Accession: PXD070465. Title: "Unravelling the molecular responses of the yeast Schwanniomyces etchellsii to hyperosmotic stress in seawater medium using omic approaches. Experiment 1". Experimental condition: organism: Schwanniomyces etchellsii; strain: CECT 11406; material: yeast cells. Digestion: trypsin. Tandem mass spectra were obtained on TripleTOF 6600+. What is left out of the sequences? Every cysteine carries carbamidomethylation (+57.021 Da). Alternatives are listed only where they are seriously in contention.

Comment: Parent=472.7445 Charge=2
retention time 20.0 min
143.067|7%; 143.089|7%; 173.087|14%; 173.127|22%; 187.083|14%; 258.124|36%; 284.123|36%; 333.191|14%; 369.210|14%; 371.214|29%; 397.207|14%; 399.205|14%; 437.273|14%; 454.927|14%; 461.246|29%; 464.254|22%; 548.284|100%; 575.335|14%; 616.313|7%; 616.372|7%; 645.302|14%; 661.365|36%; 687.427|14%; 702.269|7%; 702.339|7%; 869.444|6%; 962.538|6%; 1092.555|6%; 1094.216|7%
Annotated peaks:
333.191 y2
461.246 y3
548.284 y4
661.365 y5
284.123 b3
397.207 b4
369.210 a4
Best candidate: (pyro)-QATISQWK, low / (pyro)-QATLSQWK, low
The sequence fits with Ile and with Leu.
Observed mass: 943.474 Da